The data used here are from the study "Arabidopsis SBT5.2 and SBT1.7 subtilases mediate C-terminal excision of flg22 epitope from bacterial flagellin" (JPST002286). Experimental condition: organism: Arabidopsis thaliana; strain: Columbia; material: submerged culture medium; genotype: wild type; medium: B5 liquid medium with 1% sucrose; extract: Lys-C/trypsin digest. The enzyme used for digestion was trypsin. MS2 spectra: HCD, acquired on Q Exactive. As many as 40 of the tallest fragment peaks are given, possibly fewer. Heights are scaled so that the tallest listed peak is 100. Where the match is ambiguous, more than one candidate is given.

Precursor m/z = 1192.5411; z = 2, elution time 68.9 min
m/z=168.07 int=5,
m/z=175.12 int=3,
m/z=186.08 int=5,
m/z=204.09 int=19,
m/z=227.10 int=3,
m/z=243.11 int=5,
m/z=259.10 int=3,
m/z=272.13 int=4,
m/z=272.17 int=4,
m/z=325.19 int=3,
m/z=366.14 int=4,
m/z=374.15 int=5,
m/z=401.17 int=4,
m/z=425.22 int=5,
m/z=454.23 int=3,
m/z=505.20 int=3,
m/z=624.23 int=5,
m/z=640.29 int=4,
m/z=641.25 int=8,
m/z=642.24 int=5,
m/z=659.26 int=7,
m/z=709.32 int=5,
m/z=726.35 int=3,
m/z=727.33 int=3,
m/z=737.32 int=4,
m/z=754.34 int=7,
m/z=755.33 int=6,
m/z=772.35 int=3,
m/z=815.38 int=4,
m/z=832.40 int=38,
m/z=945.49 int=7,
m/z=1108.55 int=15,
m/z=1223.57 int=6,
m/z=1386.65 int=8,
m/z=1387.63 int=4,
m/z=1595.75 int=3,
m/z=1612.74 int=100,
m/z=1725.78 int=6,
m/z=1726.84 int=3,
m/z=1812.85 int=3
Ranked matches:
1) AAEEGNSIPEYDYLPYFYSR [near certain, 99%]
Molecular formula: C110H150N24O36; Calculated monoisotopic mass: 2383.0645 Da; Precursor error: +1.3 ppm; Bonds covered: 12 of 19; Measured neutral mass: 2383.068 Da
Peak identities:
175.12	y1
227.10	internal PE
259.10	internal EE
272.13	b3
401.17	b4
425.22	y3
505.20	internal PEYD
641.25	b7-H2O
642.24	b7-NH3
659.26	b7
754.34	b8-H2O
755.33	b8-NH3
772.35	b8
815.38	y6-NH3
832.40	y6
945.49	y7
1108.55	y8
1223.57	y9
1386.65	y10
1612.74	y12
1812.85	y14